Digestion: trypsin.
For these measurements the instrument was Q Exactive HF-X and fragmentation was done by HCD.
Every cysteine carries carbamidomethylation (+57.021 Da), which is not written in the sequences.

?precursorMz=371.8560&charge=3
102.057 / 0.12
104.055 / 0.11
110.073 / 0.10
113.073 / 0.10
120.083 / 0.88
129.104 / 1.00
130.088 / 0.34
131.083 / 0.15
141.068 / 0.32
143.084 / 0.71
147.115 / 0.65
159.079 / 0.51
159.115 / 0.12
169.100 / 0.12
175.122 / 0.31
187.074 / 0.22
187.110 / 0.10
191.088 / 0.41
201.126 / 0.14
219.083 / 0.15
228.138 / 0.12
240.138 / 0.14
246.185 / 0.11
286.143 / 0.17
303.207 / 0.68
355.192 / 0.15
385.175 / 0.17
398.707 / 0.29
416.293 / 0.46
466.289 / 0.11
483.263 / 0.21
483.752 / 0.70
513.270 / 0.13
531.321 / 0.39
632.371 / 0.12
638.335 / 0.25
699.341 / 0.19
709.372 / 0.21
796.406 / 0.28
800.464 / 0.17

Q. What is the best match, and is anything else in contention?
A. SMVSAGDYKR, 99%

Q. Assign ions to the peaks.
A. a2 (191.088), y1 (175.122), y7^2 (398.707), y7 (796.406), y5 (638.335), y6 (709.372), b2 (219.083), y6^2 (355.192), imm. M (104.055), y3 (466.289)

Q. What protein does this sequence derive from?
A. Large ribosomal subunit protein bL35 (rpmI, A0A2R7ZZ79, Carnobacterium divergens), residues 48 to 57.